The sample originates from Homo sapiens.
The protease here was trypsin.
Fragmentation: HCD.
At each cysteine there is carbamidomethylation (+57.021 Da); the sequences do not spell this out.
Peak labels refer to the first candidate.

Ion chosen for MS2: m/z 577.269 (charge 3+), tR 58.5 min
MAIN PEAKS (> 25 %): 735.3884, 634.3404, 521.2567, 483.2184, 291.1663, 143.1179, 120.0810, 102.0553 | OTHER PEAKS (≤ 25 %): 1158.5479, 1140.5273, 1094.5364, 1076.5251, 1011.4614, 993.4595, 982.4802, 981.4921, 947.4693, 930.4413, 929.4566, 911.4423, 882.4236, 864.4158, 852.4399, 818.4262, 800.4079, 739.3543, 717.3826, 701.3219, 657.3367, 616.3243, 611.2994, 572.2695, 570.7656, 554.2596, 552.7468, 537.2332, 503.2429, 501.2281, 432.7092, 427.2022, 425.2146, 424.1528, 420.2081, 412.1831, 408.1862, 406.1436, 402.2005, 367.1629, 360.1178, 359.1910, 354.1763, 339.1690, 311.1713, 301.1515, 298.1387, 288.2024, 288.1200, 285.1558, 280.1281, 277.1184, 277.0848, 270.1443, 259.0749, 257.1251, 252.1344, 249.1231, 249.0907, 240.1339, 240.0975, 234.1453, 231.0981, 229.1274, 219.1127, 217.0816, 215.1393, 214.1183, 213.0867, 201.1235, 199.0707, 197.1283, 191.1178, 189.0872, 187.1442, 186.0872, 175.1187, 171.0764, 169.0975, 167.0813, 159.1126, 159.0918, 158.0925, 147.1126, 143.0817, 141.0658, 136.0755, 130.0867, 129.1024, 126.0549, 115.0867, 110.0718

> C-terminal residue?
That is lysine (K).

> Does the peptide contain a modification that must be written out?
Yep: oxidation on M9.

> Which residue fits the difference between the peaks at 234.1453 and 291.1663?
The step is 57.0210; glycine (G) has residue mass 57.0215 and matches it.

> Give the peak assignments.
120.0810: Imm-F
521.2567: y5
735.3884: y7
483.2184: b5-H2O
291.1663: y3
102.0553: a1
634.3404: y6
186.0872: internal NA
420.2081: y4
818.4262: y8-CH4SO
199.0707: b2-H2O
191.1178: internal AF-CO
129.1024: y1-H2O
277.1184: internal FE
214.1183: internal VN
882.4236: y8
257.1251: internal NAA
147.1126: y1
158.0925: internal NA-CO
412.1831: b4-H2O
947.4693: y9-CH4SO
217.0816: b2
554.2596: b6-H2O
187.1442: internal TL-CO
993.4595: y9-H2O
234.1453: y2
189.0872: a2
717.3826: y7-H2O
864.4158: y8-H2O
1011.4614: y9
249.1231: internal FE-CO
402.2005: y4-H2O
277.0848: internal EM(ox)
285.1558: internal VNA
298.1387: b3-H2O
130.0867: y1-NH3
1094.5364: y10-CH4SO
215.1393: internal TL
219.1127: internal AF
424.1528: internal FEM(ox)
213.0867: internal TE-H2O
259.0749: internal EM(ox)-H2O
501.2281: b5
572.2695: b6
249.0907: internal M(ox)T
359.1910: y7-H2O(2+)
115.0867: internal AA-CO
1140.5273: y10-H2O
231.0981: internal TE
503.2429: y5-H2O
197.1283: internal TL-H2O
143.0817: internal AA
701.3219: b7-H2O
432.7092: y8-H2O(2+)
570.7656: y10-H2O(2+)
288.1200: internal TEG
616.3243: y6-H2O
406.1436: internal FEM(ox)-H2O
301.1515: internal SVN

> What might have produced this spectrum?
  ESVNAAFEM(ox)TLTEGSK [0.99]

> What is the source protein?
Enoyl-CoA hydratase, mitochondrial (ECHS1, P30084), residues 242 to 257.

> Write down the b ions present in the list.
b2, b5 and b6.

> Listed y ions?
y1, y2, y3, y4, y5, y6, y7, y8 and y9.

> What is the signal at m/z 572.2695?
Identity of m/z 572.2695: b6 - the first 6 residues (ESVNAA), charge 1+.